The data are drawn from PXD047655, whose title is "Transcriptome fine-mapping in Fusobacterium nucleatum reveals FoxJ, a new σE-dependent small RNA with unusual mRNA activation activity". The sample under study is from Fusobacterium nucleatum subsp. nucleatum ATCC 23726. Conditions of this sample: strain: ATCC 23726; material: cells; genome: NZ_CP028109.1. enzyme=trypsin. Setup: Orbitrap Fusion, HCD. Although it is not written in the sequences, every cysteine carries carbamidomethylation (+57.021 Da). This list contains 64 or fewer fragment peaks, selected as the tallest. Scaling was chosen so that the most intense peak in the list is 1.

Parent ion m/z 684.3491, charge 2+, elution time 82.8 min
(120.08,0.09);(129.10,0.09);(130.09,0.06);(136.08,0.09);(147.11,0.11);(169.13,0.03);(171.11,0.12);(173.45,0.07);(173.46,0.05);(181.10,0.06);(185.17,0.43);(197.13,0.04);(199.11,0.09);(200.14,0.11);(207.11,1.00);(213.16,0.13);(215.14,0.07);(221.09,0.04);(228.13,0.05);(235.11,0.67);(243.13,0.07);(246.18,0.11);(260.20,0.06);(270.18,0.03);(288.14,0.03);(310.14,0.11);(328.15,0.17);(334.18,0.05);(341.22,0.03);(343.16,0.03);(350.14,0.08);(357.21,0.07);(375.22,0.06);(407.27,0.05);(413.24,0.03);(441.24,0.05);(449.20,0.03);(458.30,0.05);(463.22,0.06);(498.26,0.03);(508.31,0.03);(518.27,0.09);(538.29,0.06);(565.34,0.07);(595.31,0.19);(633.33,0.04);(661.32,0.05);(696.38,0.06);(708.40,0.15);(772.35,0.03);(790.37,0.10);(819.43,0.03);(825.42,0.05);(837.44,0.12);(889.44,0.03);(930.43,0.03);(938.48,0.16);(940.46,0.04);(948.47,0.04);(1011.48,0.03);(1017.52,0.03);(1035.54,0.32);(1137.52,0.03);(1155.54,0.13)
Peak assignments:
ion	m/z
imm F	120.08
y1-H2O+	129.10
y1-NH3+	130.09
y1+	147.11
a2+	185.17
b2+	213.16
y2+	260.20
b3+	270.18
b4+	357.21
y3+	407.27
y4+	508.31
y5+	565.34
y6+	696.38
y7+	825.42
y9+	1011.48
y11-H2O+	1137.52
y11+	1155.54
Rank 1: IVGSADEMGTFLK
Probability correct: 0.99
Modifications: none; Calculated monoisotopic mass: 1366.6803 Da; Precursor error: +2.5 ppm; Matched intensity: 23%; Backbone bonds with an ion: 10 of 12; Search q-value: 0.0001; Protein match: RelA/SpoT domain protein (HMPREF0397_1601, D5REG6)
Further peaks fit a co-eluting peptide: SFVPTEIGYEVK (2+, m/z 684.86): b2+ 235.11, y2+ 246.18, b3+ 334.18, y3+ 375.22, y4+ 538.29, y5+ 595.31, b6+ 661.32, y6+ 708.40, y7+ 837.44, y8+ 938.48, y9+ 1035.54